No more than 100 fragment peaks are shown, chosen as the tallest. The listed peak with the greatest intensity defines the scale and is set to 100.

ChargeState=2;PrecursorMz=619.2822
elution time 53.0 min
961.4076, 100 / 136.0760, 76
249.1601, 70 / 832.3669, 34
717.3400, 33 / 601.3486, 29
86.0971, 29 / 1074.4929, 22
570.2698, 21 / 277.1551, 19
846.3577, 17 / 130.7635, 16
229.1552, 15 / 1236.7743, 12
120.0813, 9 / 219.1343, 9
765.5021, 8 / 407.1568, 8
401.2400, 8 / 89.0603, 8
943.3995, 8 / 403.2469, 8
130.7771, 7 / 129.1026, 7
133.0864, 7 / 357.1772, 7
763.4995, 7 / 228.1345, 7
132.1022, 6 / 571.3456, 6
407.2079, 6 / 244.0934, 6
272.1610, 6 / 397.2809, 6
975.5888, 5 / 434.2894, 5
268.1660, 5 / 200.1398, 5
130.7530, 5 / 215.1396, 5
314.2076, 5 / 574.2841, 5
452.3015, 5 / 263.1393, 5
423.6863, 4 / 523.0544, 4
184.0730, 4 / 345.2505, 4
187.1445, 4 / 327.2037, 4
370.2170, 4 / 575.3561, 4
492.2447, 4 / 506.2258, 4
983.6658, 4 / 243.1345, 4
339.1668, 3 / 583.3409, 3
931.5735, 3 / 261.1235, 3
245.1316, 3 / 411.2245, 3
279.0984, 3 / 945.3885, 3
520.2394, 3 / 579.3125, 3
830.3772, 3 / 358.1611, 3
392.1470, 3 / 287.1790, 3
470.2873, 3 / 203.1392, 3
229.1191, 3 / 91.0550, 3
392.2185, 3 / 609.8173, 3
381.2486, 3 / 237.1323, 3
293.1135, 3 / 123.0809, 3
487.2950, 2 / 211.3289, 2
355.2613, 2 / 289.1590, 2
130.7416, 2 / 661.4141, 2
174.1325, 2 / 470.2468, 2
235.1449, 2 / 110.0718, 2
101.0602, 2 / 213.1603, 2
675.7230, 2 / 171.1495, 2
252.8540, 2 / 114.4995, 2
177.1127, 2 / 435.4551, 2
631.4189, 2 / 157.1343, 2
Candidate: YLEDFYTRM
Certainty: 99%
Also possible: -
PTMs: none
Elemental formula: C57H80N12O17S
Mass error: +1.1 ppm
Matched intensity: 52%
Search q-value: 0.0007
Protein match: Peroxisomal sarcosine oxidase (PIPOX, Q9P0Z9)
Organism: Homo sapiens
Observed mass: 1236.550 Da
Residues whose order the peaks leave open: T7-M9
Ions assigned: immonium L/I 86.0971; immonium F 120.0813; immonium Y 136.0760; int LE-CO 215.1396; int LE 243.1345; a2 249.1601; b2 277.1551; int LED 358.1611; int EDF 392.1470; y3 407.2079; y4 570.2698; y5 717.3400; y6 832.3669; y7-H2O 943.3995; y7 961.4076; y8 1074.4929

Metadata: Organism of origin: Homo sapiens. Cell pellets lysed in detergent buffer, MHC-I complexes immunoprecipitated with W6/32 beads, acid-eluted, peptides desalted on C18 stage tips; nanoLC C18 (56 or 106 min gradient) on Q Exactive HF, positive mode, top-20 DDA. Recorded for this sample: strain: hiPSC22; material: cells; treatment: interferon gamma; dose: 40 ng/mL; time: 72 hours; extract: MHC class I immunoprecipitation (W6/32). No protease was added before measurement. What were the spectra measured on? Q Exactive HF.